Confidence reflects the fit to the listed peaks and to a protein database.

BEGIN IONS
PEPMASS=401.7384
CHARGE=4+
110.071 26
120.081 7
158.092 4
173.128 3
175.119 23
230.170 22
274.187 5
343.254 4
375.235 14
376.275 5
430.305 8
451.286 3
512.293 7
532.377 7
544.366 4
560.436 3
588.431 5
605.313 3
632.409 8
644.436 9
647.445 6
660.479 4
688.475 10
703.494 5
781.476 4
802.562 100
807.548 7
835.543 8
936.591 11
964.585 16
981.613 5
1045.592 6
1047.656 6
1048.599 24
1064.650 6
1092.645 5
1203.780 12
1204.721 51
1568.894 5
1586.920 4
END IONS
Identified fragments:
110.071	imm(H)
120.081	imm(F)
158.092	y1-NH3
175.119	y1
230.170	tag ion
274.187	y2
375.235	y3
512.293	y4
660.479	a2
688.475	b2
807.548	a3
835.543	b3
936.591	a4
964.585	b4
1064.650	a5
1092.645	b5
Shortlist:
1. (+229.16)-TK(+229.16)FEQHTVR (confidence 99%)
PTMs: a TMT 6/10/11-plex tag on the N-terminus and a TMT 6/10/11-plex tag on K2; Precursor error: -0.2 ppm; Share of listed intensity explained: 37%; Source protein: Mitofusin-2 (MFN2, O95140); Location: 356-364; Protein's organism: Homo sapiens; Observed mass: 1602.924 Da; Residues whose order the peaks leave open: T1-K2

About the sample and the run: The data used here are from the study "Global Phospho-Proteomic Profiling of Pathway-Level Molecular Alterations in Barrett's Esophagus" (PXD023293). The sample analysed here came from Homo sapiens. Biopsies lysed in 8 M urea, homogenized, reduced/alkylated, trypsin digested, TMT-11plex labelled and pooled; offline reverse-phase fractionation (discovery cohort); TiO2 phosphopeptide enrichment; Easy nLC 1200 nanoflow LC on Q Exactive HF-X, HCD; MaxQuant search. The sample: material: esophageal biopsy; multiplexed: Barrett's esophagus, paired adjacent normal and non-Barrett's control biopsies. Cleavage enzyme: trypsin. Source instrument: Q Exactive HF-X. Where isotope peaks gave a fragment's charge, it was converted to its singly charged m/z.